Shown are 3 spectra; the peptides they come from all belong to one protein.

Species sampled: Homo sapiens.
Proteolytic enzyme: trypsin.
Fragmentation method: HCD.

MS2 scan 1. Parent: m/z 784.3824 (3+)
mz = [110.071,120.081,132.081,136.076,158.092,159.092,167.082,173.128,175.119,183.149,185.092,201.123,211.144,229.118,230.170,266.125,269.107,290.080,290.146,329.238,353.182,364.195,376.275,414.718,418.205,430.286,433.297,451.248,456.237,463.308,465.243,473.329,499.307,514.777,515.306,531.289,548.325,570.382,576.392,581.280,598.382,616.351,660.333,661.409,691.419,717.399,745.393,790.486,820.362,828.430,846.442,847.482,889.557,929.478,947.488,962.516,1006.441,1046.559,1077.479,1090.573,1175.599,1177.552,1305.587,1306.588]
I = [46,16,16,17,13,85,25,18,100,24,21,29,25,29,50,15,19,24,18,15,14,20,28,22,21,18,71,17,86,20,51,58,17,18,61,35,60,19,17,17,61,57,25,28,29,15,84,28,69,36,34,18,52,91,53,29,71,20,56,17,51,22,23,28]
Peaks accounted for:
  175.119 y1+ +R
  290.146 y2+ +D
  418.205 y3+ +Q
  531.289 y4+ +L
  660.333 y5+ +E
  820.362 y6+ +C(cam)
  1006.441 y7+ +W
  1077.479 y8+ +A
  1305.587 y10+ +EV
  515.306 b3+ +(tmt)-GLD
  616.351 b4+ +T
  745.393 b5+ +E
  846.442 b6+ +T
  947.488 b7+ +T
  1046.559 b8+ +V
  1175.599 b9+ +E
  158.092 y1-NH3+
  828.430 b6-H2O+
  929.478 b7-H2O+
  717.399 a5+
  173.128 int. TV-CO
  201.123 int. TV
  229.118 int. LD
  290.080 int. C(cam)E
  159.092 imm W
  230.170 intact tag
  1306.588 y10+ isotope
What it could be:
1. (tmt)-GLDTETTVEVAWC(cam)ELQDR	99%

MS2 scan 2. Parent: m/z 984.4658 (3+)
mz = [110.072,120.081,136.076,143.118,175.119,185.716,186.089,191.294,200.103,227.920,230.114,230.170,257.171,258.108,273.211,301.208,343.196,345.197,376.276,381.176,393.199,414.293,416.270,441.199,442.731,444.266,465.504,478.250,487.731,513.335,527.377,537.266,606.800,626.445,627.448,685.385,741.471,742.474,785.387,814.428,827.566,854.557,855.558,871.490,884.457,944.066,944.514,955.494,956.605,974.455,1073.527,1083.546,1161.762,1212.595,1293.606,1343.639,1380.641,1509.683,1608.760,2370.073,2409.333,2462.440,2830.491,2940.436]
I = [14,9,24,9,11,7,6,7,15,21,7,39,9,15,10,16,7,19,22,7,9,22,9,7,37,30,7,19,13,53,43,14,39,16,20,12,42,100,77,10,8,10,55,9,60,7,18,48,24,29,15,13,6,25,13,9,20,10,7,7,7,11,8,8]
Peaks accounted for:
  376.276 y1+ +K(tmt)
  513.335 y2+ +H
  257.171 y2++
  685.385 y4+ +GD
  343.196 y4++
  814.428 y5+ +E
  974.455 y6+ +C(cam)
  487.731 y6++
  1073.527 y7+ +V
  537.266 y7++
  1293.606 y9+ +GY
  1380.641 y10+ +S
  1509.683 y11+ +E
  1608.760 y12+ +V
  345.197 b1+ +(tmt)-D
  444.266 b2+ +V
  785.387 b5+ +PED
  884.457 b6+ +V
  955.494 b7+ +A
  1083.546 b8+ +Q
  1212.595 b9+ +E
  1343.639 b10+ +M
  416.270 a2+
  200.103 int. AQ
  230.114 int. QE-CO
  258.108 int. QE
  441.199 int. VPED
  110.072 imm H
  136.076 imm Y
  230.170 intact tag
What it could be:
1. (tmt)-DVPEDVAQEMVESGYVC(cam)EGDHK(tmt)	99%

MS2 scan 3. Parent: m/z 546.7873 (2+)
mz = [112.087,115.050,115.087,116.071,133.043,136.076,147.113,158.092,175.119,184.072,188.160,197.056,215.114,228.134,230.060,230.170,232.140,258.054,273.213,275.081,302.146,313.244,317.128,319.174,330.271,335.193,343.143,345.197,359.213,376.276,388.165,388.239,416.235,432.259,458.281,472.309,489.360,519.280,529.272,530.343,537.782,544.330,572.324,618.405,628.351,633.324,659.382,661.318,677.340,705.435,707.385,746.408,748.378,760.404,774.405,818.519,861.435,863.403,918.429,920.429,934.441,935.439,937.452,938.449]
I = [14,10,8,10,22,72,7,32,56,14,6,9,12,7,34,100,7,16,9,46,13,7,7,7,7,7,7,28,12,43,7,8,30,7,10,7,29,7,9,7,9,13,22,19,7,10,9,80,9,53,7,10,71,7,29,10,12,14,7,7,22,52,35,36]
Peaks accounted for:
  175.119 y1+ +R
  232.140 y2+ +G
  319.174 y3+ +S
  432.259 y4+ +L
  677.340 y6+ +MN
  748.378 y7+ +A
  345.197 b1+ +(tmt)-D
  416.235 b2+ +A
  661.318 b4+ +MN
  774.405 b5+ +L
  861.435 b6+ +S
  158.092 y1-NH3+
  215.114 y2-NH3+
  302.146 y3-NH3+
  388.239 a2+
  519.280 a3+
  633.324 a4+
  746.408 a5+
  537.782 prec-H2O++
  317.128 int. AMN
  112.087 imm R-NH3
  230.170 intact tag
What it could be:
1. (tmt)-DAMNLSGR	99%

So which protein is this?
Serine/threonine-protein kinase WNK1 (WNK1, Q9H4A3).